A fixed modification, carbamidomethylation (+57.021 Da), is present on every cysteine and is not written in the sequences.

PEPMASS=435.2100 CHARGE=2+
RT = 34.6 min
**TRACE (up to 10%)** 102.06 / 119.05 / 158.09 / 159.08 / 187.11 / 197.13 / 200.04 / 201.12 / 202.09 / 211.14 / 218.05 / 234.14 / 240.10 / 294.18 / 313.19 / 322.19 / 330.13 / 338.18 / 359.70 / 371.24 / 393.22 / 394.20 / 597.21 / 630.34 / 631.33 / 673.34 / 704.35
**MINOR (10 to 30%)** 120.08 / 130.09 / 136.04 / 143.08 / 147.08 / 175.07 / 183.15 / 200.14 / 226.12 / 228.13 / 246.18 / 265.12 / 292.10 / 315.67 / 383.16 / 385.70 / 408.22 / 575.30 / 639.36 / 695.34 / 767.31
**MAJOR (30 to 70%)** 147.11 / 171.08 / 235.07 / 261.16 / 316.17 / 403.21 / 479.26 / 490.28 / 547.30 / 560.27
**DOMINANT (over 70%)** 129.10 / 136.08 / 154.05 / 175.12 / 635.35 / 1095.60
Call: SM[+15.9949]GVAFNK
Est. probability: 0.90
Next best: none close
PTMs: oxidation on M2; Matched intensity: 33%; Backbone bonds with an ion: 6 of 7; From protein: RING-type E3 ubiquitin transferase (Kpc1, Q9VFC4); Organism: Drosophila melanogaster; Measured neutral mass: 868.405 Da; Residues the ladder does not order: S1-M2
Explained peaks: y6 635.35; y1-H2O 129.10; y1 147.11; b2-CH4SO 171.08; y4 479.26; y2 261.16; precursor-CH4SO 2+ 403.21; b2 235.07; Imm-F 120.08; internal GVA 228.13; b3 292.10; y1-NH3 130.09; y3 408.22

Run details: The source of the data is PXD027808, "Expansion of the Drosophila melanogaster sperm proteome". Species sampled: Drosophila melanogaster. Recorded for this sample: strain: w1118; material: sperm from seminal vesicles; time: 7 days old; medium: cornmeal medium. For digestion, trypsin was used. Data were collected on Q Exactive.